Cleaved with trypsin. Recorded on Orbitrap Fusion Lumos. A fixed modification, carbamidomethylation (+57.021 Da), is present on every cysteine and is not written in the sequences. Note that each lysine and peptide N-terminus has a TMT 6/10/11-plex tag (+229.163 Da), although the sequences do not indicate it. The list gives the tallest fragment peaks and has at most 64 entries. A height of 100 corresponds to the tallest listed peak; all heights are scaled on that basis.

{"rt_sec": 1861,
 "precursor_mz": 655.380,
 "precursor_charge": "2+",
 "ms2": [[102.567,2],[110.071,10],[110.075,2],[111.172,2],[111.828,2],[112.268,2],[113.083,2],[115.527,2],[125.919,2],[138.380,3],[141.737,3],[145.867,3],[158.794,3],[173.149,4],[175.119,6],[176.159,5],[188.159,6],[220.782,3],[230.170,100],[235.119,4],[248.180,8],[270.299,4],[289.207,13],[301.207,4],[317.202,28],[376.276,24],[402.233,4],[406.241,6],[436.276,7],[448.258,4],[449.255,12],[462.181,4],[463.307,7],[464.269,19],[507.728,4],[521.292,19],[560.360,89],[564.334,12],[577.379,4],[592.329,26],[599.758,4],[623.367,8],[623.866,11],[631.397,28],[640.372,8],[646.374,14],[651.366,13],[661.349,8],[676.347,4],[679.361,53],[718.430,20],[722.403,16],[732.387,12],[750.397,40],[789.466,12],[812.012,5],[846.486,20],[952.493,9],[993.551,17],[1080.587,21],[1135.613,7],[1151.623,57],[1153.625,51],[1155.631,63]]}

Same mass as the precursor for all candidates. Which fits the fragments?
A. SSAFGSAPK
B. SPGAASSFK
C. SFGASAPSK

Best fit: C

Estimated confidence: confident
Fragment ions: 230.17 cleaved tag, 289.21 a1, 317.20 b1, 376.28 y1, 436.28 a2, 463.31 y2, 464.27 b2, 521.29 b3, 560.36 y3, 564.33 a4, 592.33 b4, 631.40 y4, 646.37 p-H2O++, 651.37 a5, 661.35 b5-H2O, 679.36 b5, 718.43 y5, 722.40 a6, 732.39 b6-H2O, 750.40 b6, 789.47 y6, 846.49 y7, 993.55 y8